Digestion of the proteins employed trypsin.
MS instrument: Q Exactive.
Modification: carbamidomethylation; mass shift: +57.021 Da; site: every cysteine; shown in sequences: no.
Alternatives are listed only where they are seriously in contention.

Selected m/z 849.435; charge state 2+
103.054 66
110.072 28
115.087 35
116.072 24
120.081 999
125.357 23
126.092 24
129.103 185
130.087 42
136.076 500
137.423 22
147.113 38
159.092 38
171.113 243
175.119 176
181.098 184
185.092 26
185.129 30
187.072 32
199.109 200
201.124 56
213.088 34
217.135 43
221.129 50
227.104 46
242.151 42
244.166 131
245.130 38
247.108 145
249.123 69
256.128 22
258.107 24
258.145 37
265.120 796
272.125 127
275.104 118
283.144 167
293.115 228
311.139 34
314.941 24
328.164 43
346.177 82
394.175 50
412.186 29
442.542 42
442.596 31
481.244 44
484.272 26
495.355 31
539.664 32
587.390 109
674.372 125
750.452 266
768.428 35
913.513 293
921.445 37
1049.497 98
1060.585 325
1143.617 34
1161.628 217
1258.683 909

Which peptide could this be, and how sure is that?
EYFPTFYYSLVLR [almost certain, 99%]

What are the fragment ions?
{"imm. F": 120.081, "y10": 1258.683, "a2": 265.120, "imm. Y": 136.076, "y8": 1060.585, "y7": 913.513, "y6": 750.452, "internal PT-CO": 171.113, "b2": 293.115, "y9": 1161.628, "internal PT": 199.109, "internal PT-H2O": 181.098, "y1": 175.119, "internal YF-CO": 283.144, "b2-H2O": 275.104, "y5": 587.390, "internal FPT": 346.177, "internal TF": 249.123, "internal SL": 201.124, "internal TF-CO": 221.129, "internal FPT-H2O": 328.164, "internal FP-CO": 217.135, "internal FP": 245.130, "y9-H2O": 1143.617, "internal YF": 311.139, "a3": 412.186}

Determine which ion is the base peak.
At m/z 120.081: imm. F, corresponding to the immonium ion of phenylalanine.

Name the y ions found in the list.
y1, y5, y6, y7, y8, y9 and y10.

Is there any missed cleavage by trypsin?
None present.

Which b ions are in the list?
b2.